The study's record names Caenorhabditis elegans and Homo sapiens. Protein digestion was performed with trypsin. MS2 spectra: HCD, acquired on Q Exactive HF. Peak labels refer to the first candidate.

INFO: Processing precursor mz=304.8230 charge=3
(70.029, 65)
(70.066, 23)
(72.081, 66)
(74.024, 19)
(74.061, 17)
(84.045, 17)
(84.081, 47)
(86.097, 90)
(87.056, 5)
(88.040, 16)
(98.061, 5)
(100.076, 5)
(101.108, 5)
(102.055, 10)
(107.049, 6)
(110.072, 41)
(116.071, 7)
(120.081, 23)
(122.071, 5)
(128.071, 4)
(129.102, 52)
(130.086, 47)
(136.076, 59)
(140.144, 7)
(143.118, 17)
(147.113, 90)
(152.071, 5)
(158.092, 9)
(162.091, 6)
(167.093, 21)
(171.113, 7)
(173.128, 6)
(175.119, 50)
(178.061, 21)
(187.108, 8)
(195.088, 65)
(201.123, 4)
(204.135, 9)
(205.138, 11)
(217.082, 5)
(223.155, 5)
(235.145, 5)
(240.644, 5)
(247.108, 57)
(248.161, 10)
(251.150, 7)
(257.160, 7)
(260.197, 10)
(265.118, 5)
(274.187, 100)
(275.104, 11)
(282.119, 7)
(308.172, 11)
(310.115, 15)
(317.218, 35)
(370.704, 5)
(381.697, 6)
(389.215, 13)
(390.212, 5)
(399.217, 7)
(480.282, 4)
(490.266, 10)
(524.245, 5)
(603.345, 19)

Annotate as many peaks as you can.
274.187 [y2] | 86.097 [Imm-L/I] | 72.081 [Imm-V] | 175.119 [y1] | 110.072 [Imm-H] | 603.345 [y5] | 74.061 [Imm-T] | 88.040 [a1] | 310.115 [b3] | 389.215 [y3] | 308.172 [internal-GHL] | 490.266 [y4] | 158.092 [y1-NH3] | 282.119 [a3] | 257.160 [y2-NH3] | 399.217 [y7++] | 524.245 [b5] | 390.212 [y7-H2O++] | 370.704 [y6++]

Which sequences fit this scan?
N(+0.98)GHLTDVR (prob. 0.98)

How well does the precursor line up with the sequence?
Calculated m/z: 304.8226; error: +1.2 ppm.

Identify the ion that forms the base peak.
m/z 274.187 is assigned as y2, that is, the last 2 residues (VR), charge 1+.

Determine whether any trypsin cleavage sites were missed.
No site was missed.